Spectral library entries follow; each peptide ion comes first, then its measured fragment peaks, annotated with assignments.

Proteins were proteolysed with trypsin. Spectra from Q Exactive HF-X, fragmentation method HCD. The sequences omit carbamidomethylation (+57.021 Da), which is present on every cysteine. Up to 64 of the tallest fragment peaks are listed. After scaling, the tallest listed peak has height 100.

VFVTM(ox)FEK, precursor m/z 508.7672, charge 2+
peak 100.077 I=11
peak 102.057 I=8 (immonium E)
peak 110.073 I=12
peak 120.083 I=62 (immonium F)
peak 129.104 I=35 (y1-H2O)
peak 130.088 I=15 (y1-NH3)
peak 136.078 I=8
peak 143.120 I=10
peak 145.099 I=12
peak 147.115 I=23 (y1)
peak 169.136 I=9
peak 171.152 I=10
peak 173.095 I=13
peak 173.131 I=15
peak 175.121 I=30
peak 183.116 I=19
peak 197.131 I=9
peak 199.183 I=100
peak 201.126 I=16
peak 204.137 I=9
peak 211.111 I=14
peak 212.108 I=7
peak 215.142 I=20
peak 216.100 I=7
peak 217.140 I=10
peak 218.154 I=13
peak 219.152 I=52 (a2)
peak 227.178 I=51
peak 228.138 I=18
peak 229.120 I=7
peak 244.096 I=19
peak 247.148 I=22 (b2)
peak 258.146 I=7 (y2-H2O)
peak 327.135 I=10
peak 357.182 I=14
peak 367.239 I=9
peak 395.200 I=11
peak 423.230 I=7 (y3)
peak 425.247 I=8
peak 487.768 I=9
peak 488.269 I=11
peak 515.326 I=9
peak 518.299 I=8
peak 544.271 I=23
peak 545.274 I=24
peak 546.270 I=7
peak 576.271 I=11
peak 586.849 I=7
peak 607.316 I=8 (y5-CH4SO)
peak 671.315 I=17 (y5)
peak 675.314 I=18
peak 676.318 I=34
peak 706.387 I=23 (y6-CH4SO)
peak 746.411 I=7
peak 770.384 I=27 (y6)
peak 788.400 I=29
peak 789.404 I=84
peak 853.459 I=10 (y7-CH4SO)
peak 861.443 I=18
peak 902.485 I=7
peak 917.455 I=11 (y7)
peak 918.439 I=10
peak 974.531 I=11
peak 975.531 I=17
Reliability: near certain

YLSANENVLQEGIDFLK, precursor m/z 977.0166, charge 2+
peak 120.083 I=16 (immonium F)
peak 129.104 I=11 (y1-H2O)
peak 130.087 I=10 (y1-NH3)
peak 136.078 I=85 (immonium Y)
peak 147.115 I=30 (y1)
peak 171.114 I=10 (int(GI))
peak 185.167 I=20 (int(VL-CO))
peak 199.109 I=10
peak 201.125 I=7 (int(LS))
peak 213.163 I=11 (int(VL))
peak 244.097 I=15 (int(NE))
peak 249.163 I=100 (a2)
peak 260.201 I=17 (y2)
peak 273.122 I=11 (int(SAN))
peak 277.158 I=63 (b2)
peak 300.918 I=13
peak 346.181 I=17 (b3-H2O)
peak 357.179 I=8
peak 364.192 I=26 (b3)
peak 402.165 I=8 (int(SANE))
peak 407.272 I=21 (y3)
peak 417.222 I=12 (b4-H2O)
peak 449.204 I=8
peak 478.276 I=11
peak 499.179 I=8
peak 504.249 I=7
peak 522.299 I=36 (y4)
peak 523.294 I=10 (y9-NH3(2+))
peak 532.247 I=13 (b5-NH3)
peak 598.253 I=10
peak 615.280 I=12
peak 661.292 I=13 (b6-NH3)
peak 678.314 I=10 (b6)
peak 692.407 I=39 (y6)
peak 802.459 I=14
peak 803.455 I=15
peak 804.429 I=9 (y7-NH3)
peak 821.449 I=33 (y7)
peak 874.410 I=13 (b8-NH3)
peak 891.440 I=13 (b8)
peak 915.500 I=7
peak 931.486 I=9
peak 932.489 I=26 (y8-NH3)
peak 949.509 I=35 (y8)
peak 1050.498 I=14
peak 1051.488 I=9
peak 1062.596 I=94 (y9)
peak 1064.580 I=10
peak 1149.546 I=9
peak 1161.668 I=27 (y10)
peak 1185.612 I=11
peak 1275.709 I=40 (y11)
peak 1277.690 I=7
peak 1278.617 I=10
peak 1326.748 I=8
peak 1391.706 I=11
peak 1404.752 I=17 (y12)
peak 1518.806 I=22 (y13)
peak 1519.779 I=18
peak 1589.811 I=7
peak 1590.798 I=9
peak 1676.882 I=20 (y15)
peak 1677.854 I=18
peak 1678.835 I=8
Reliability: near certain